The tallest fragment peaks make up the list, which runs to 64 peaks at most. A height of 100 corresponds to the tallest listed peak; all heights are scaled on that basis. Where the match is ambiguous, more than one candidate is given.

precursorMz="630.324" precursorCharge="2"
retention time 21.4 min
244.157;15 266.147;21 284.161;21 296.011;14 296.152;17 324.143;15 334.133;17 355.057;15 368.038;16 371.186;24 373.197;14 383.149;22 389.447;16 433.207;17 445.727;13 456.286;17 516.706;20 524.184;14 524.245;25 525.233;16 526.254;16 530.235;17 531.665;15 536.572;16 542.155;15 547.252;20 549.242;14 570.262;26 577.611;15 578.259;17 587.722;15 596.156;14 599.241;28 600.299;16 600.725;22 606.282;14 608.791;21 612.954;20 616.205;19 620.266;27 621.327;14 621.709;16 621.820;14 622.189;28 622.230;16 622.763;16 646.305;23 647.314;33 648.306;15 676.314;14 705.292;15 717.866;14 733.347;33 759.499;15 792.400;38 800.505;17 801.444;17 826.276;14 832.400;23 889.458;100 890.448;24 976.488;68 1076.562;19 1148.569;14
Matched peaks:
y6: 792.40
y7 +P: 889.46
y8 +S: 976.49
b3 +SPV: 284.16
b4 +S: 371.19
b3-H2O: 266.15
b7-NH3: 676.31
parent-H2O++: 621.33
parent-NH3++: 621.82
int(PPQHW): 646.31
Potential peptides:
- SPVSPPQHWPK (confidence 40%)

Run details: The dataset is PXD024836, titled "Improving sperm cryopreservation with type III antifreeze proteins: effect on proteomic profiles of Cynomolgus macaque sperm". Sample details: organism: Macaca fascicularis; material: sperm. Peptides were produced with trypsin as the protease. MS instrument: timsTOF Pro.